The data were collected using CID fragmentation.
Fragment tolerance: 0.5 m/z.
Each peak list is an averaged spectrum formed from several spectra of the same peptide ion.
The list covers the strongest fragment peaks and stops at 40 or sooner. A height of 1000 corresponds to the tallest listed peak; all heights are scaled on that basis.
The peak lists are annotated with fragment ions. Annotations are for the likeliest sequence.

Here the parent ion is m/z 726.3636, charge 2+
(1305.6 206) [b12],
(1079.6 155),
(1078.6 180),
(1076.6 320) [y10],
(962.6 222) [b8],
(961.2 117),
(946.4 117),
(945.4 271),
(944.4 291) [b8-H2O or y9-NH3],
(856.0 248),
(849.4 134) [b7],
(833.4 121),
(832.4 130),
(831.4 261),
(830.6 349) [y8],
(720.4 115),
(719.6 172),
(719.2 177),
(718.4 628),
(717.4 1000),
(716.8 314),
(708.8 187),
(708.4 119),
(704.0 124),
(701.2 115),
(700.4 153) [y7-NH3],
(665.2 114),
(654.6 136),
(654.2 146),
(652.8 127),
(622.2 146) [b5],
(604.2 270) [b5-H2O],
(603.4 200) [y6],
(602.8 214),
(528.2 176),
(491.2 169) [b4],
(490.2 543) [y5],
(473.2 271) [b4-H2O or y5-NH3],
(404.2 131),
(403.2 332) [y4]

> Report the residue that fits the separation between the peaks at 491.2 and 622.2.
Delta = 131.0; match: methionine (M) (residue mass 131.0).

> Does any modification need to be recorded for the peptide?
Negative.

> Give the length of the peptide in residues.
The peptide is 13 residues long.

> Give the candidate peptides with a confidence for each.
EFVDMLNLSAGQK (99%)

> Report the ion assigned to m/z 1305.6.
m/z 1305.6 is due to b12, that is, the first 12 residues (EFVDMLNLSAGQ), charge 1+.

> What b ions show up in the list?
b4, b5, b7, b8 and b12.

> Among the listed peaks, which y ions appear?
y4, y5, y6, y8 and y10.